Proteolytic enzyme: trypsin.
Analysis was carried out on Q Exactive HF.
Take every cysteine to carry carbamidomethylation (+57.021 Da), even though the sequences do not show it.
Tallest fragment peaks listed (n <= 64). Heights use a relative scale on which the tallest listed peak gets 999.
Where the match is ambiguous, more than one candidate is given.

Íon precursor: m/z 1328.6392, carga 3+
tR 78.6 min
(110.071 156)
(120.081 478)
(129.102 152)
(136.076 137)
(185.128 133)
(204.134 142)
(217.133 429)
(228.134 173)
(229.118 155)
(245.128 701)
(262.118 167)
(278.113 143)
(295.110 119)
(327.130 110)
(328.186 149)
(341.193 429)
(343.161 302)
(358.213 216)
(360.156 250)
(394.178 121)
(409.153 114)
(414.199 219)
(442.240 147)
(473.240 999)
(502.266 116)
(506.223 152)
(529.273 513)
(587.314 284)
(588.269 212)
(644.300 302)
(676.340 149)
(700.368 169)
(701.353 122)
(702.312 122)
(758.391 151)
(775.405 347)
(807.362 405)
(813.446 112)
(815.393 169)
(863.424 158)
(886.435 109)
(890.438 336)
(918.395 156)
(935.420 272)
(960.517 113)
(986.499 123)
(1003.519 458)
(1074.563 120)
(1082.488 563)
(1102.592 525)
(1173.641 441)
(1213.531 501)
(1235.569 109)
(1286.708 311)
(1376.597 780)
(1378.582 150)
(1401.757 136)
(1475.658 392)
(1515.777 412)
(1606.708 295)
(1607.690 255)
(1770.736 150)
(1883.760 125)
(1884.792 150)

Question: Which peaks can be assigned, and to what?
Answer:
- immonium H, 110.07
- immonium F, 120.08
- y1-H2O, 129.10
- immonium Y, 136.08
- int(AI), 185.13
- y2, 204.13
- int(PF-CO), 217.13
- int(IN), 228.13
- int(DI), 229.12
- int(PF), 245.13
- int(FN), 262.12
- int(NY), 278.11
- int(YM), 295.11
- int(NDP), 327.13
- int(VDI), 328.19
- y3, 341.19
- int(IND), 343.16
- int(PFI), 358.21
- int(DPF), 360.16
- int(YMV), 394.18
- int(NYM), 409.15
- int(AIND), 414.20
- y4, 442.24
- int(DPFI), 473.24
- b10++, 502.27
- int(DLNY), 506.22
- y5, 529.27
- b12++, 587.31
- y6, 644.30
- b7, 676.34
- int(PFIDLN), 700.37
- b15++, 758.39
- b8, 775.41
- y7, 807.36
- b9, 890.44
- y8-NH3, 918.40
- y8, 935.42
- b10-NH3, 986.50
- b10, 1003.52
- y9, 1082.49
- b11, 1102.59
- y10, 1213.53
- b13, 1286.71
- y11, 1376.60
- y12, 1475.66
- b15, 1515.78
- y13, 1606.71

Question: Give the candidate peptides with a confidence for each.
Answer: AAFNSGKVDIVAINDPFIDLNYMVYMFQYDSTHGK
Estimated confidence: very strong
Alternative assignments: none